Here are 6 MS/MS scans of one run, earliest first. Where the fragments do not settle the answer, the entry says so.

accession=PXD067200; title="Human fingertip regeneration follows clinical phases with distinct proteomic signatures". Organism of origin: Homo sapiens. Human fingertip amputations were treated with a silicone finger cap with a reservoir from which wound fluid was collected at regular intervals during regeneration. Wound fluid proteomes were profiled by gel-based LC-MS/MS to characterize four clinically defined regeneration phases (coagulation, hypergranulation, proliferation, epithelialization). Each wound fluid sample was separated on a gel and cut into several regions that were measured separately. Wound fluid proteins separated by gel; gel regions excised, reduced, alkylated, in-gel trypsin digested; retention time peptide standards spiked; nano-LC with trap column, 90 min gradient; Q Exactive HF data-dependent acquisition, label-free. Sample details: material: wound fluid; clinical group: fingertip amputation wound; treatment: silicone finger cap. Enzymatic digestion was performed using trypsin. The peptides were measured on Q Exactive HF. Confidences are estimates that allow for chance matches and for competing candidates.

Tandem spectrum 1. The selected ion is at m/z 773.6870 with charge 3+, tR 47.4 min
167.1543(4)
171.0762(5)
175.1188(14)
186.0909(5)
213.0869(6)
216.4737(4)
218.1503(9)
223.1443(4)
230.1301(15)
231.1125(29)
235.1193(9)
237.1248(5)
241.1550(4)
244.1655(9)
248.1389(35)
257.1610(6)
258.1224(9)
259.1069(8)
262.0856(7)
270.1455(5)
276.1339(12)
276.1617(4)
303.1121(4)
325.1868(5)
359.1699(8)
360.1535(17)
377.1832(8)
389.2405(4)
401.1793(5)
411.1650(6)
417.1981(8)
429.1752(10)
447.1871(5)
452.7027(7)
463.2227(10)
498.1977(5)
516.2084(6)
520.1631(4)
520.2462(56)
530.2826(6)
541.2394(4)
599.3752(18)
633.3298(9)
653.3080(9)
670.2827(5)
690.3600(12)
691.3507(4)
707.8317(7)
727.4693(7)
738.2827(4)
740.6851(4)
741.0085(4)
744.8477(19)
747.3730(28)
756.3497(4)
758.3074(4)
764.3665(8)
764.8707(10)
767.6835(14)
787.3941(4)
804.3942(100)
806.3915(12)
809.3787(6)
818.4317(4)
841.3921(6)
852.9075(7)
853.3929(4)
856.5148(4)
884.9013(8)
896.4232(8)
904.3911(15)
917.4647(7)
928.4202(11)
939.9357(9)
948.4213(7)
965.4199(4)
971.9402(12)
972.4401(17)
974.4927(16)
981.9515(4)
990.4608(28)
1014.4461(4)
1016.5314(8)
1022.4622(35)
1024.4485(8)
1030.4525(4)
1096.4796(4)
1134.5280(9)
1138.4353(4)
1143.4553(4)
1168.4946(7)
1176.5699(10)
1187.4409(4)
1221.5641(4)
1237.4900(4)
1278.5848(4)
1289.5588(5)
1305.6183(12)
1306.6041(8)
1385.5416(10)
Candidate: QFTSSSSMK[+57.0215]GSC[+57.0215]GIGGGIGGGSSR
Assignment confidence: 0.60
Could also be: QFTSSSSM[+57.0215]KGSC[+57.0215]GIGGGIGGGSSR, probability 0.10
Peak labels, taking the likeliest candidate: 804.39 y10; 520.25 y6; 1022.46 y22^2; 248.14 a2; 747.37 y9; 972.44 y21^2 iso1; 360.15 b3-17; 974.49 y12; 175.12 y1; 767.68 parent-18^3; 276.13 b2; 690.36 y8; 971.94 y21^2; 928.42 y20^2; 463.22 y5; 1385.54 b13-17; 1134.53 y13; 258.12 b2-18; 633.33 y7; 377.18 b3; 1024.45 b9-17; 259.11 b2-17; 884.90 y19^2; 359.17 b3-18; 948.42 b20-18^2; 1168.49 b11-17; 841.39 y18^2; 447.19 b4-17; 1278.58 y15; 1221.56 y14; 541.24 b10-17^2

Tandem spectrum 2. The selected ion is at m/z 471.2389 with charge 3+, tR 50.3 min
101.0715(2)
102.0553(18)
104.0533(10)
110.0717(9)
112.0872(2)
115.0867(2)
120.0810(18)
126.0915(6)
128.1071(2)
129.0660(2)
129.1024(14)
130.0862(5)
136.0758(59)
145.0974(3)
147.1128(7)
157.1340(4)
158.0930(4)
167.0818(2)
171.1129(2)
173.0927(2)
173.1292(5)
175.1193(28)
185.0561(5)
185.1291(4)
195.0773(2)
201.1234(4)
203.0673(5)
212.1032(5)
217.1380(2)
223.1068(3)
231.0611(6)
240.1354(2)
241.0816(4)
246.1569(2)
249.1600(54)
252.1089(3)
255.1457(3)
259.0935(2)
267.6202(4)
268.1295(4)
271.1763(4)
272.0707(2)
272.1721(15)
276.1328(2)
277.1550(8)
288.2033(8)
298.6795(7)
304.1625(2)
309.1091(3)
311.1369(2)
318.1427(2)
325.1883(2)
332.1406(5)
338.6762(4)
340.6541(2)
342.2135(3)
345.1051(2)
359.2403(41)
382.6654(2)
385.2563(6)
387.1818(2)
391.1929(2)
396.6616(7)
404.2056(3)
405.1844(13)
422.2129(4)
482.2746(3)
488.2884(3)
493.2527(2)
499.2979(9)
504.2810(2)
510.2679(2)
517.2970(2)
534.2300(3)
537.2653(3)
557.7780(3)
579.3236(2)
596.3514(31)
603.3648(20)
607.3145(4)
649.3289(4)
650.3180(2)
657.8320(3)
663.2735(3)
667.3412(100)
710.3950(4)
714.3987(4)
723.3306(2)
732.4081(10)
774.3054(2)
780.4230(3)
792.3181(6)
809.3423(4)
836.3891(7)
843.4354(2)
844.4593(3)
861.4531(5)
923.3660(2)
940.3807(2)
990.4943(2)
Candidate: [+42.0106]-KNHEEEMLALR
Assignment confidence: 0.75
Could also be: K[+42.0106]NHEEEMLALR, probability 0.10
Protein's organism: Homo sapiens
Peak labels, taking the likeliest candidate: 359.24 y3; 175.12 y1; 603.36 y5; 102.06 immonium E; 405.18 b3-17; 104.05 immonium M; 732.41 y6; 110.07 immonium H; 288.20 y2; 396.66 b6-17^2; 792.32 b6-17; 332.14 b5-17^2; 861.45 y7; 809.34 b6; 422.21 b3; 267.62 b4-17^2; 158.09 y1-17; 268.13 b2-17; 714.40 y6-18; 271.18 y2-17; 342.21 y3-17; 534.23 b4-17; 663.27 b5-17; 404.21 b3-18; 171.11 b1; 276.13 b4^2; 340.65 b5^2; 990.49 y8; 843.44 y7-18; 112.09 immonium R-17; 940.38 b7; 923.37 b7-17

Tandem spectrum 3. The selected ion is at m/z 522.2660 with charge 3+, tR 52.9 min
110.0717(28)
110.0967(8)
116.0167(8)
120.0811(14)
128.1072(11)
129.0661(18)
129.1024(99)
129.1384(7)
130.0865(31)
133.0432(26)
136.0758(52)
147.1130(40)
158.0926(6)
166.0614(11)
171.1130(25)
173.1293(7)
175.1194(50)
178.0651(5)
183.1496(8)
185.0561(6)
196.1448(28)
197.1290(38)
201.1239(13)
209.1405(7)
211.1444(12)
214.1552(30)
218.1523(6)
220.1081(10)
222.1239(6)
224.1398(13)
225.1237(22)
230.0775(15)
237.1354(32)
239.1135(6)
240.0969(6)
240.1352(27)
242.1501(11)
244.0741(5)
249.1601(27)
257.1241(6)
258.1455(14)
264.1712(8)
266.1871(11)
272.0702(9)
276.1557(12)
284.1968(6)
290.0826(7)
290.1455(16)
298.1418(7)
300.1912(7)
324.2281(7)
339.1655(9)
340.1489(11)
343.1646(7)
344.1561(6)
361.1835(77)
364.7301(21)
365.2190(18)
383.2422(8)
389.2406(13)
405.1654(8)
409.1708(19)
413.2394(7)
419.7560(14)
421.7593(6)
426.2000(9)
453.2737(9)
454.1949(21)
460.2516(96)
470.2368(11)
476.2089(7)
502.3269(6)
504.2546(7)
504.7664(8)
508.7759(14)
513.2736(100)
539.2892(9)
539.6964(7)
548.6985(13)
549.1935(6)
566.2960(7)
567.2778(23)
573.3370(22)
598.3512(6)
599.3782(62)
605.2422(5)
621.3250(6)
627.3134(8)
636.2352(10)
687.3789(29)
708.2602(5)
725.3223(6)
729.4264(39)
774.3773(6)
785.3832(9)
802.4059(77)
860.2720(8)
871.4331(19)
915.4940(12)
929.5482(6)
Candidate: IQVFLQSIC[+57.0215]DGER
Assignment confidence: 0.98
Could also be: none
Matched intensity: 18%
Protein's organism: Homo sapiens
Specificity: one end was not made by the enzyme
Peak labels: 361.18 y3; 175.12 y1; 729.43 b6; 214.16 a2; 133.04 immonium C(cam); 225.12 b2-17; 120.08 immonium F; 224.14 b2-18; 242.15 b2; 636.24 y5; 476.21 y4; 158.09 y1-17; 344.16 y3-17; 929.55 b8

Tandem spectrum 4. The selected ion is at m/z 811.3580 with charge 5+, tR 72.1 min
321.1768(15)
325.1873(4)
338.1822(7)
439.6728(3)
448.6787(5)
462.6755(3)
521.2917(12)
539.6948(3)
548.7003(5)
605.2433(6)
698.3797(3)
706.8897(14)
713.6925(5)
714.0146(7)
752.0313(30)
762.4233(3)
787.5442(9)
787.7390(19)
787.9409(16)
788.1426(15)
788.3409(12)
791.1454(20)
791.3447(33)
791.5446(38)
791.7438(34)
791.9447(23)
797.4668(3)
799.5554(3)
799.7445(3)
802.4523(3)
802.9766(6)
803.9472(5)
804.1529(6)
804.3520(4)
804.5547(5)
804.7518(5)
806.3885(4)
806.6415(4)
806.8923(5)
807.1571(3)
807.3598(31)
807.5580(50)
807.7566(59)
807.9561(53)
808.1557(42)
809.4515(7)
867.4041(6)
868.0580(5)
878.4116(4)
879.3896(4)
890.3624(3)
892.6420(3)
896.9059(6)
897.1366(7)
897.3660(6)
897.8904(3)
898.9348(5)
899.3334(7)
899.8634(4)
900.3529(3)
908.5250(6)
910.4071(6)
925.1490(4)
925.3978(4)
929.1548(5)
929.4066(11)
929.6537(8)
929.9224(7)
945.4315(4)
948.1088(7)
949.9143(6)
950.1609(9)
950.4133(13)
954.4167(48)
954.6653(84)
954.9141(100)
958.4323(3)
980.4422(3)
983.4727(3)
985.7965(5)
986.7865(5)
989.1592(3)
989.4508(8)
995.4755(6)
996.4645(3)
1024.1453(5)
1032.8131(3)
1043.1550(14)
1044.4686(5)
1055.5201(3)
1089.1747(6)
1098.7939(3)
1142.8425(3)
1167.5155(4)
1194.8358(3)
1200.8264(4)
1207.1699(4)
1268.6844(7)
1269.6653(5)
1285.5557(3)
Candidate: no peptide assigned

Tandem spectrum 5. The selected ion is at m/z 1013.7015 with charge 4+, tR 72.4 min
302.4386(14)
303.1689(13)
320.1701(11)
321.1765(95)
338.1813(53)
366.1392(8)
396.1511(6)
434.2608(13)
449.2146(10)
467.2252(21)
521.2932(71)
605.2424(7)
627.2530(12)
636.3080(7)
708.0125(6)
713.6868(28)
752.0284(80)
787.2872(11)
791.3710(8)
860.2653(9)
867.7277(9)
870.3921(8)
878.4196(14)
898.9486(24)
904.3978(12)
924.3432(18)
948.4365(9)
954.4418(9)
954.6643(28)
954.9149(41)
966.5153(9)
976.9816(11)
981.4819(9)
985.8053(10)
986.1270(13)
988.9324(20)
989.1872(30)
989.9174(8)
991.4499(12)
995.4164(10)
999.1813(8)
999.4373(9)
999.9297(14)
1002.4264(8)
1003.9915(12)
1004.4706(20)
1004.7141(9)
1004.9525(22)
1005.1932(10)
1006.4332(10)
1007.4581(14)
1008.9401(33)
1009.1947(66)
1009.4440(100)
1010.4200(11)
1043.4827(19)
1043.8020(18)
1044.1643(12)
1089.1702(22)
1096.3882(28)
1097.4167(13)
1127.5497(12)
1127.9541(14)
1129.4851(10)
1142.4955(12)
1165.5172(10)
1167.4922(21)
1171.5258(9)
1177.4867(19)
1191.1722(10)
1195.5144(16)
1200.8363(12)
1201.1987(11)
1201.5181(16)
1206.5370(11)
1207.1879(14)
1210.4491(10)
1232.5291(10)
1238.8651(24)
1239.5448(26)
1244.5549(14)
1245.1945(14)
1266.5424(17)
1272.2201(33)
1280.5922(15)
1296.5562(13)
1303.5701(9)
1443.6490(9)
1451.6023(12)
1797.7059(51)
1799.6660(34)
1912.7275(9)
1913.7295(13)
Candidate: VHTEC[+57.0215]C[+57.0215]HGDLLEC[+57.0215]ADDRADLAK[+42.0470]YIC[+57.0215]ENQDSISSK
Assignment confidence: 0.85
Could also be: none
Matched intensity: 55%
Protein's organism: Homo sapiens
Peak labels: 1009.44 parent-17^4; 321.18 y3; 521.29 y5; 1009.19 parent-18^4; 338.18 b3; 1797.71 b15; 954.91 y32^4 iso1; 989.19 y33^4 iso1; 1096.39 b9; 954.66 y32^4; 1238.87 y31^3; 1089.17 y28^3; 1167.49 y10; 467.23 b4; 988.93 y33^4; 1043.48 y27^3; 924.34 b7; 1280.59 y11; 1007.46 y9; 1127.95 b19^2; 1244.55 b31^3; 878.42 y8; 434.26 y4; 1296.56 b22-17^2; 986.13 y25^3; 1913.73 b16 iso1; 303.17 y3-18; 627.25 b5; 1451.60 b12; 320.17 b3-18; 787.29 b6; 449.21 b4-18; 867.73 y22^3; 1443.65 y12; 1912.73 b16; 948.44 y24^3; 870.39 b22^3; 366.14 b9^3; 605.24 b10^2; 636.31 y6

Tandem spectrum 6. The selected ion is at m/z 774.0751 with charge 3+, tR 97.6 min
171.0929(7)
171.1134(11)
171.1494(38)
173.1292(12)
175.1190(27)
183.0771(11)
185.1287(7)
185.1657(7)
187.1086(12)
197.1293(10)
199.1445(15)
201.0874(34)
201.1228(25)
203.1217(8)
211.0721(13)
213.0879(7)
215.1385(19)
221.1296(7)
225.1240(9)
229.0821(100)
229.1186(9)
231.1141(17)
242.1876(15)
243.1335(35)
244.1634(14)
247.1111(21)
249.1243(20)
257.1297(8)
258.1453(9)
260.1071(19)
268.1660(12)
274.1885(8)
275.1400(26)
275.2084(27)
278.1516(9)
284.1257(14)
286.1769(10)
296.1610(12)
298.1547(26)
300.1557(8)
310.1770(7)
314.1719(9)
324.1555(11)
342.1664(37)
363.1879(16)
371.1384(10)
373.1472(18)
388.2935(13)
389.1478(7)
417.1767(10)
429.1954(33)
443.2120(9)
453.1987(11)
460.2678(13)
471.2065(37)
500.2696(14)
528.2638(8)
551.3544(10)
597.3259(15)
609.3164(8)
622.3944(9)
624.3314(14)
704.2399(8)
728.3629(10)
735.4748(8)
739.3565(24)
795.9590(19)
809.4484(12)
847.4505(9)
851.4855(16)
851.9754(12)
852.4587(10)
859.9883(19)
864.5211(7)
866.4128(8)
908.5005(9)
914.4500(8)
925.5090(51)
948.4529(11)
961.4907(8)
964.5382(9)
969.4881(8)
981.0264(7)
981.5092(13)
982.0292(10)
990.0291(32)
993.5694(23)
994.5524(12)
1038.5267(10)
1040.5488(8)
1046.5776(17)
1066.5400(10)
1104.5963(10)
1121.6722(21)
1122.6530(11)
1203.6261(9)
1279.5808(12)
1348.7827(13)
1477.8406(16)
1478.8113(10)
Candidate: [+42.0106]-ADLEMQIENLKEELAYLKK
Assignment confidence: 0.85
Could also be: none
Matched intensity: 40%
Protein's organism: Homo sapiens
Peak labels: 229.08 b2; 925.51 y15^2; 471.21 b4; 342.17 b3; 201.09 a2; 990.03 y16^2; 275.21 y2; 993.57 y8; 1121.67 y9; 795.96 y13^2; 859.99 y14^2; 1046.58 y17^2; 851.49 y14-17^2; 1477.84 y12; 500.27 internal-LKEE; 388.29 y3; 211.07 b2-18; 1348.78 y11; 981.51 y16-17^2; 453.20 b4-18; 324.16 b3-18; 551.35 y4; 371.14 internal-EMQ-18; 622.39 y5; 314.17 a3; 443.21 a4; 735.47 y6; 864.52 y7; 389.15 internal-EMQ; 981.03 y16-18^2